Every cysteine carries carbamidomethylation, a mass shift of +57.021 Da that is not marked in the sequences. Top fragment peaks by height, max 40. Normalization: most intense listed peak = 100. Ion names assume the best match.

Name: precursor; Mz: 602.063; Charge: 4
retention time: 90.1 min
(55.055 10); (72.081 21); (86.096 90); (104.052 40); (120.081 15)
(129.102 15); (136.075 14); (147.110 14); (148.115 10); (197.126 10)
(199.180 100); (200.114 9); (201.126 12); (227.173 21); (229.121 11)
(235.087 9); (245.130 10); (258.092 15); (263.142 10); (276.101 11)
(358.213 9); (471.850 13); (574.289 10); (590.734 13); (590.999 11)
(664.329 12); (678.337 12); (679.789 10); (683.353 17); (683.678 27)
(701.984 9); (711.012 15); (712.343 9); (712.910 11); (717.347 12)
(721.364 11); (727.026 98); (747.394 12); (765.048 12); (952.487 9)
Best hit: no confident match

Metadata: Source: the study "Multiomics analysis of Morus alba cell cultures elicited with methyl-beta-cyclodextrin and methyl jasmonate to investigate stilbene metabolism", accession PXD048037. The analysed material came from Morus alba. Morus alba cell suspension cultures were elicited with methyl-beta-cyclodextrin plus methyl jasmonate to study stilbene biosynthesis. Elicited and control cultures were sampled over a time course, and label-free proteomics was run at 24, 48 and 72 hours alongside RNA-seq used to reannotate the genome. Conditions of this sample: material: suspension culture cells; extract: total protein, phenol extraction, tryptic digest. Peptides were produced with trypsin as the protease. Mass spectrometer 6550 iFunnel Q-TOF LC/MS, fragmentation CID.